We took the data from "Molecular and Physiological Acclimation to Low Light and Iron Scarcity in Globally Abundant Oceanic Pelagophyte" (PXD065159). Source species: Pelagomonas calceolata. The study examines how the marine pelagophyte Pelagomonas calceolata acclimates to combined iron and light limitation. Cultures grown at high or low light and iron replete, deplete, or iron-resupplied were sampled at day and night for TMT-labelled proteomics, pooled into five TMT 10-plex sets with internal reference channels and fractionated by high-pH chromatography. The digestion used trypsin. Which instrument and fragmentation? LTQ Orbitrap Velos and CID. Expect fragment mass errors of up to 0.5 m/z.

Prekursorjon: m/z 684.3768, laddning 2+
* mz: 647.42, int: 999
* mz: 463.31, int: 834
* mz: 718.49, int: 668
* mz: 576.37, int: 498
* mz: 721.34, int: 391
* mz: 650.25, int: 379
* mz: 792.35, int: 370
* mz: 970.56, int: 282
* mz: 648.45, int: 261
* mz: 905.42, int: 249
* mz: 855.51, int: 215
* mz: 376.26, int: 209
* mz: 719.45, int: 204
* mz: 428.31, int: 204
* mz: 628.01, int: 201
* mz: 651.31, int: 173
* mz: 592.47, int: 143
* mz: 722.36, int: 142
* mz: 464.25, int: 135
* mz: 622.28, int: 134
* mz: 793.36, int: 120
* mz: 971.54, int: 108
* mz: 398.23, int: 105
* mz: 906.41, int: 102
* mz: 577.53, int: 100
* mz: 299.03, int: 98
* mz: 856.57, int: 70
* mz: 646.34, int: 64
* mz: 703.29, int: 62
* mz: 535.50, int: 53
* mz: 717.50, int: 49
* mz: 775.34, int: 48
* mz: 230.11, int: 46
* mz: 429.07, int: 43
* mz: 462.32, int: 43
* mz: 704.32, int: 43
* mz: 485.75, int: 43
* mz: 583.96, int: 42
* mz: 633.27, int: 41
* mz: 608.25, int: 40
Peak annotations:
b(3)	299.03
y(1)	376.26
b(4)	398.23
y(6)++	428.31
y(2)	463.31
y(2) 13C	464.25
y(7)++	485.75
y(8)++	535.50
y(3)	576.37
y(3) 13C	577.53
y(9)++	592.47
a(6)	622.28
y(10)++	628.01
b(6)-NH3	633.27
y(4)	647.42
y(4) 13C	648.45
b(6)	650.25
b(6) 13C	651.31
b(7)-H2O	703.29
y(5)	718.49
y(5) 13C	719.45
b(7)	721.34
b(7) 13C	722.36
b(8)-NH3	775.34
b(8)	792.35
b(8) 13C	793.36
y(6)	855.51
y(6) 13C	856.57
b(9)	905.42
b(9) 13C	906.41
y(7)	970.56
y(7) 13C	971.54
First choice: [+42.0106]-AANVDHAAISK[+229.1629]
Match probability: 99%
Runners-up: -
Elemental formula: C56[13C]4H99N16[15N]O19 | Calculated mass: 1366.7408 Da | Explained intensity: 95% | Cleavages seen: 10 of 10 | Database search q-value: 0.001 | Source protein: Thioredoxin domain-containing protein (PECAL_2P12430, A0A8J2SAF4) | Species: Pelagomonas calceolata | Order taken from the database: none